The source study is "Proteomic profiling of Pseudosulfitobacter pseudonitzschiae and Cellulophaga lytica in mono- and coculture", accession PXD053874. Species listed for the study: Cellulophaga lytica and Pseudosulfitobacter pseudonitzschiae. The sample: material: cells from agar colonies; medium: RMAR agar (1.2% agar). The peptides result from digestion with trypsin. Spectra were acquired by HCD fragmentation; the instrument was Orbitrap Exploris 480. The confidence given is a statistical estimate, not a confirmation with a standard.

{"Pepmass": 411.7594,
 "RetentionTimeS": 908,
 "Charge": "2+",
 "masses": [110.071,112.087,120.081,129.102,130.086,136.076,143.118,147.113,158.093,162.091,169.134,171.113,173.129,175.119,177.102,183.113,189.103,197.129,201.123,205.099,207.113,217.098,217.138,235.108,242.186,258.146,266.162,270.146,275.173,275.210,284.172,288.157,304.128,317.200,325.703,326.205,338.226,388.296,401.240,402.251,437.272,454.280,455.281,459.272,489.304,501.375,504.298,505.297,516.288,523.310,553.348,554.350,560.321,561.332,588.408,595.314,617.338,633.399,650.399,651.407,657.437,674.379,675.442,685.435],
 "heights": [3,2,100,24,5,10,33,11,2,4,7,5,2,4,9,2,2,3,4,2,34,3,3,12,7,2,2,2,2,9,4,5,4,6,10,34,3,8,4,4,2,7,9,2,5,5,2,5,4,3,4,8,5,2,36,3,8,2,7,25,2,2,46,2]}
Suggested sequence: FSSILKK (tentative, 50%) / FSSLLKK (tentative, 50%)
Mass alone cannot separate the I and L versions.
Observed mass: 821.504 Da
Fragment assignments (first sequence): 120.081 [immonium F]; 129.102 [y1-18]; 130.086 [y1-17]; 147.113 [y1]; 173.129 [int. SI-28]; 183.113 [int. SI-18]; 201.123 [int. SI]; 207.113 [a2]; 217.098 [b2-18]; 235.108 [b2]; 242.186 [int. LK]; 270.146 [int. SSI-18]; 275.210 [y2]; 288.157 [int. SSI]; 304.128 [b3-18]; 338.226 [y6(2+)]; 388.296 [y3]; 401.240 [int. SSIL]; 501.375 [y4]; 588.408 [y5]; 657.437 [y6-18]; 675.442 [y6]